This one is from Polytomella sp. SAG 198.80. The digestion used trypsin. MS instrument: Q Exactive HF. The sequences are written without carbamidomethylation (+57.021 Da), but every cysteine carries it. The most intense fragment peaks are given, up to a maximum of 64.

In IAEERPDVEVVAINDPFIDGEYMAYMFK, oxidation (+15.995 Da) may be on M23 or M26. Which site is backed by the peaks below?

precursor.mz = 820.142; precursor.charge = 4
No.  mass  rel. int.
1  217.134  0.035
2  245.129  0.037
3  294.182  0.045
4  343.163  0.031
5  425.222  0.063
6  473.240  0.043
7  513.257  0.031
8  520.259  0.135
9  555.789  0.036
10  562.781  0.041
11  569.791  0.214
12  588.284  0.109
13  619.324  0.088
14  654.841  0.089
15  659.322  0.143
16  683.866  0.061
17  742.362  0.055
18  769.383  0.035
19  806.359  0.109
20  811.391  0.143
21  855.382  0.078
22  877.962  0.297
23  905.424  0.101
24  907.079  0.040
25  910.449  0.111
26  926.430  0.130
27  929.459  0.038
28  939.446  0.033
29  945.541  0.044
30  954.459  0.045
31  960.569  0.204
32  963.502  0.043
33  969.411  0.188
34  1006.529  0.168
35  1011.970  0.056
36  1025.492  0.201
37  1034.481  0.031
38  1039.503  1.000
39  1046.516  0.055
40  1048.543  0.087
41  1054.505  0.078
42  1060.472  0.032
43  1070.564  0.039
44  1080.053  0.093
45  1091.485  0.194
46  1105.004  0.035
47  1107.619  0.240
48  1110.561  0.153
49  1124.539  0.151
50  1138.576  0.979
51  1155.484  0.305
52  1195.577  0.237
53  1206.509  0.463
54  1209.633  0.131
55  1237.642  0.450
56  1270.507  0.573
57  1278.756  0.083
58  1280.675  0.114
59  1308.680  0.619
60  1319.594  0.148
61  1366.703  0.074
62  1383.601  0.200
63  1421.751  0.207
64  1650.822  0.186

The modification resides on M23; written in full, IAEERPDVEVVAINDPFIDGEYM[+15.9949]AYMFK. Checked against y(3) at 425.222, y(4) at 588.284 and y(5) at 659.322: M23 fits, no fit for M26.

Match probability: 0.99
Peaks accounted for:
294.182  y(2)
425.222  y(3)
588.284  y(4)
659.322  y(5)
806.359  y(6)
969.411  y(7)
1155.484  y(9)
1270.507  y(10)
1383.601  y(11)
811.391  b(7)
910.449  b(8)
1039.503  b(9)
520.259  b(9)++
1138.576  b(10)
569.791  b(10)++
1237.642  b(11)
619.324  b(11)++
1308.680  b(12)
654.841  b(12)++
1421.751  b(13)
1650.822  b(15)
742.362  y(6)-CH4SO
905.424  y(7)-CH4SO
1091.485  y(9)-CH4SO
1206.509  y(10)-CH4SO
1319.594  y(11)-CH4SO
1280.675  a(12)
217.134  internal-PF-CO
245.129  internal-PF
343.163  internal-IND
473.240  internal-DPFI